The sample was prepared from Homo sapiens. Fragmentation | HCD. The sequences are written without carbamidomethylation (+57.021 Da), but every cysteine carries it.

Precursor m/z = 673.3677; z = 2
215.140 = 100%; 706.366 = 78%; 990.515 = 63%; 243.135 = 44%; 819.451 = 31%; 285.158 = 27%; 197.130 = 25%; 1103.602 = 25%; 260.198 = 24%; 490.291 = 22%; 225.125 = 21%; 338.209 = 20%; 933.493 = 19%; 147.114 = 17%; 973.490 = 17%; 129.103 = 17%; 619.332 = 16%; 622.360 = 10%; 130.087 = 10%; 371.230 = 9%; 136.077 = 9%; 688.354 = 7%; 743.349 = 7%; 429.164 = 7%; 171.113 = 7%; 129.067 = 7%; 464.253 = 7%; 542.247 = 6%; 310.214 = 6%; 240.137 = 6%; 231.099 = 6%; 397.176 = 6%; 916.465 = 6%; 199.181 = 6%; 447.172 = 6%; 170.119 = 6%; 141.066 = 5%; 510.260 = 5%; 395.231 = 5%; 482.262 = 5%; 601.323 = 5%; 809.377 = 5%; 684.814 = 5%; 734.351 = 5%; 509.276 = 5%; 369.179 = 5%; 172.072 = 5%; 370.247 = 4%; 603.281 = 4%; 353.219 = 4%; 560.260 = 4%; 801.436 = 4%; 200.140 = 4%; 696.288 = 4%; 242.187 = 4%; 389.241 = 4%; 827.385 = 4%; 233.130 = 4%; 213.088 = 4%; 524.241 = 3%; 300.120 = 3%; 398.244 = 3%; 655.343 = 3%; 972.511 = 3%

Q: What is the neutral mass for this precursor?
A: The neutral mass is 1344.721 Da, from (m/z − 1.00728) × 2.

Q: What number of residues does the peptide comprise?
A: A total of 12 residues.

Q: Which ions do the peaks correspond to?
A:
- 147.114: y1 +K
- 260.198: y2 +L
- 389.241: y3 +E
- 490.291: y4 +T
- 619.332: y5 +E
- 706.366: y6 +S
- 819.451: y7 +L
- 933.493: y8 +N
- 990.515: y9 +G
- 1103.602: y10 +L
- 243.135: b2 +EL
- 129.103: y1-H2O
- 130.087: y1-NH3
- 242.187: y2-H2O
- 371.230: y3-H2O
- 601.323: y5-H2O
- 688.354: y6-H2O
- 801.436: y7-H2O
- 916.465: y8-NH3
- 972.511: y9-H2O
- 973.490: y9-NH3
- 225.125: b2-H2O
- 338.209: b3-H2O
- 395.231: b4-H2O
- 509.276: b5-H2O
- 510.260: b5-NH3
- 622.360: b6-H2O
- 215.140: a2
- 171.113: int(LG)
- 172.072: int(GN)
- 213.088: int(ET-H2O)
- 231.099: int(ET)
- 285.158: int(LGN)
- 398.244: int(LLGN)
- 447.172: int(SETE)

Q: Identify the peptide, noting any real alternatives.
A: ELLGNLSETELK
Confidence in the match: 0.99